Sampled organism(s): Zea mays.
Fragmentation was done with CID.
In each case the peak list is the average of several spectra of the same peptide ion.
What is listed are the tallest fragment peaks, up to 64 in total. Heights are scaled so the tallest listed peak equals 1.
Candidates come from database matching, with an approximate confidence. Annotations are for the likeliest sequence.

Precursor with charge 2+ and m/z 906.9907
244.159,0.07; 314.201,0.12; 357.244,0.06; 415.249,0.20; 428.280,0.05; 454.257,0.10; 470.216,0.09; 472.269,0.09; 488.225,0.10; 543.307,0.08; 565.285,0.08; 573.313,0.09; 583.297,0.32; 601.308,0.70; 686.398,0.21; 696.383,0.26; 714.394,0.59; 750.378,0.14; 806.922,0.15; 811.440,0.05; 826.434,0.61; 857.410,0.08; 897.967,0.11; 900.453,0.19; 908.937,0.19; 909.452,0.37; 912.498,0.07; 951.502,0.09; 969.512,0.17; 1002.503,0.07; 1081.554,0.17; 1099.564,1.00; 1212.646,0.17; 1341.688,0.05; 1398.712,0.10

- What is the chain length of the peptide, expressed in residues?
  Peptide length = 17 residues.

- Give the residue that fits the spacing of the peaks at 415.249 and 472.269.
  It works out to 57.020, which fits glycine (G) (residue mass 57.021).

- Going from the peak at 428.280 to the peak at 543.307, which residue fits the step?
  The step is 115.027; aspartate (D) has residue mass 115.027 and matches it.

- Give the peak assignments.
  y2 +PK = 244.159; y3 +L = 357.244; y4 +A = 428.280; y5 +D = 543.307; y9 = 1002.503; y10 +P = 1099.564; y11 +L = 1212.646; y12 +E = 1341.688; y13 +G = 1398.712; y14^2+ +T = 750.378; y15^2+ +I = 806.922; b3 +SII = 314.201; b4 +T = 415.249; b5 +G = 472.269; b6 +E = 601.308; b7 +L = 714.394; b8 +P = 811.440; b9 +T = 912.498; b10 +G = 969.512; y7-18 = 826.434; y10-18 = 1081.554; b5-18 = 454.257; b6-18 = 583.297; b7-18 = 696.383; b10-18 = 951.502; a6 = 573.313; a7 = 686.398; prec-18^2+ = 897.967

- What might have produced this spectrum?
  1) SIITGELPTGW(+15.99)VDALPK - 0.99

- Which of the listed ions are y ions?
  y2, y3, y4, y5, y9, y10, y11, y12, y13, y14 and y15.

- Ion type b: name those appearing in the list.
  b3, b4, b5, b6, b7, b8, b9 and b10.